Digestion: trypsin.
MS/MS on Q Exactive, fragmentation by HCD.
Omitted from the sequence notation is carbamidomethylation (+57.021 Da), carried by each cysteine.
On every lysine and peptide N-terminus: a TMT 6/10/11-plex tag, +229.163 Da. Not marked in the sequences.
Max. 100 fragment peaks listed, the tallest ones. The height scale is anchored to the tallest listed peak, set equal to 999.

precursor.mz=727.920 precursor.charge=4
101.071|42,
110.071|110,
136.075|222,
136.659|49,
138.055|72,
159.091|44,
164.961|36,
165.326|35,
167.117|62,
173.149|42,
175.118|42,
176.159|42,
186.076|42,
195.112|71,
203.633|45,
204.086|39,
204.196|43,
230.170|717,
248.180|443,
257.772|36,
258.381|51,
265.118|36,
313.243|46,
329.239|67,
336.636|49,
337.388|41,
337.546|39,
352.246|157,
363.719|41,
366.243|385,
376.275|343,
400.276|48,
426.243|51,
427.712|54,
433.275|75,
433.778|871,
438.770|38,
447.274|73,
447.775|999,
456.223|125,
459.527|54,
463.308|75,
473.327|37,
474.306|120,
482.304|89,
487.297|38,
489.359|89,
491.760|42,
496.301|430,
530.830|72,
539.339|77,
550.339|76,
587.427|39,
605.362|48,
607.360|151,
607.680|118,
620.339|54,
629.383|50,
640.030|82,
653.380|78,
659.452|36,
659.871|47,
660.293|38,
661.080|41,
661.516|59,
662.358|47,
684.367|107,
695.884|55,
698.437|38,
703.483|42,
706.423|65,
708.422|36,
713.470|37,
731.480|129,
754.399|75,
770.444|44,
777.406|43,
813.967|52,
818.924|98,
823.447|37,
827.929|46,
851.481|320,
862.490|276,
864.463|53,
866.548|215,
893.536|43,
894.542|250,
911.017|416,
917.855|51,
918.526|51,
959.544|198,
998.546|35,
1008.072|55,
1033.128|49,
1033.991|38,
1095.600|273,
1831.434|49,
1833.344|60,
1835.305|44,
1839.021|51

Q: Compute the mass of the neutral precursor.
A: The value is 2907.651 Da, the product of (m/z − 1.00728) and 4.

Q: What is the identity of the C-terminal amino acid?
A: Lysine, i.e. K.

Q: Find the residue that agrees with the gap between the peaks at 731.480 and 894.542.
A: Peak-to-peak difference 163.062; matches tyrosine (Y), residue mass 163.063.

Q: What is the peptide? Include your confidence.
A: KGSYPPPPSSKPFPTNYK (firm, 99%)

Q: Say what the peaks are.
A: 376.28 -> y1, 539.34 -> y2, 653.38 -> y3, 851.48 -> y5, 426.24 -> y5^2, 998.55 -> y6, 1095.60 -> y7, 770.44 -> y9^2, 813.97 -> y10^2, 862.49 -> y11^2, 911.02 -> y12^2, 607.68 -> y12^3, 959.54 -> y13^2, 640.03 -> y13^3, 1008.07 -> y14^2, 587.43 -> b1, 731.48 -> b3, 366.24 -> b3^2, 894.54 -> b4, 447.78 -> b4^2, 496.30 -> b5^2, 605.36 -> b11^3, 713.47 -> b3-18, 438.77 -> b4-18^2, 487.30 -> b5-18^2, 703.48 -> a3, 866.55 -> a4, 167.12 -> internal-PP-28, 195.11 -> internal-PP, 629.38 -> internal-PSSK, 136.08 -> imm(Y), 230.17 -> tag ion

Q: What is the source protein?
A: Galactocerebrosidase (Galc, P54818), residues 474 to 491.

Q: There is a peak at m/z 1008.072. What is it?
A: The ion y14^2 gives the peak at m/z 1008.072; it corresponds to the last 14 residues (PPPPSSKPFPTNYK), charge 2+.

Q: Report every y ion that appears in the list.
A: y1, y2, y3, y5, y6, y7, y9, y10, y11, y12, y13 and y14.